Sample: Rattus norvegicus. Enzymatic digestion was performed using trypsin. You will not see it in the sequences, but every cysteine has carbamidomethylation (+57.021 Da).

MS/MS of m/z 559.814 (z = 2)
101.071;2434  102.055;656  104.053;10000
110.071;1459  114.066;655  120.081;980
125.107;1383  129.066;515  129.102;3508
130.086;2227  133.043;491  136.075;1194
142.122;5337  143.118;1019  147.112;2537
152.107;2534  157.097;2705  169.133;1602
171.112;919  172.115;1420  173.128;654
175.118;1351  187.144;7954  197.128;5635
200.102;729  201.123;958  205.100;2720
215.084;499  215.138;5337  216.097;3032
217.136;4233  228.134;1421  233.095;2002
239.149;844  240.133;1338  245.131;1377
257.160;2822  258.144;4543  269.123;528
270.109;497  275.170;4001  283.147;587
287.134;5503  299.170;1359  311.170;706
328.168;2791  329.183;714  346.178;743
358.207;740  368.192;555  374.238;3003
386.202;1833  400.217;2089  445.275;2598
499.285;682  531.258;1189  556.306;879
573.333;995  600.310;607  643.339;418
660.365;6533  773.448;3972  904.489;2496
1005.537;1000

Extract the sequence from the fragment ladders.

Neutral mass 1117.613 Da (precursor m/z 559.814, 2+).

With water plus a proton (19.018) as the starting point, the y ladder from the C-terminus reads:
y1 147.112: +128.094 = K
y2 275.170: +128.058 = Q
y3 374.238: +99.068 = V
y4 445.275: +71.037 = A
y5 573.333: +128.058 = Q
y6 660.365: +87.032 = S
y7 773.448: +113.083 = L/I
y8 904.489: +131.041 = M
y9 1005.537: +101.048 = T
Final y -> MH+: 113.08 = L/I

The b series is read from the N-terminus and starts from a proton (1.007):
b2 215.138: +214.131 = a gap consistent with L/I + T
b3 346.178: +131.040 = M

Peptide: LTMLSQAVQK | calculated mass: 1117.617 Da. These steps cannot tell L from I.

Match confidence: 99%
Annotated peaks:
M immonium	104.053
a2	187.144
y6	660.365
b2-H2O	197.128
int(SQA)	287.134
b2	215.138
y2-NH3	258.144
int(ML-CO)	217.136
y2	275.170
y7	773.448
y1-H2O	129.102
int(SQ)	216.097
y3	374.238
y2-H2O	257.160
b3-H2O	328.168
int(TM-CO)	205.100
y4	445.275
y1	147.112
y8	904.489
Q immonium	101.071
y1-NH3	130.086
int(LSQA)	400.217
int(TM)	233.095
int(SQAV)	386.202
int(VQ)	228.134
int(ML)	245.131
int(QAV)	299.170
int(AV-CO)	143.118
y9	1005.537
y5	573.333
int(LS)	201.123
int(AV)	171.112
y5-NH3	556.306
b3	346.178
int(QA)	200.102
int(LSQ)	329.183
int(LSQ-H2O)	311.170
int(LS-CO)	173.128
int(SQA-H2O)	269.123
int(TM-H2O)	215.084
y6-NH3	643.339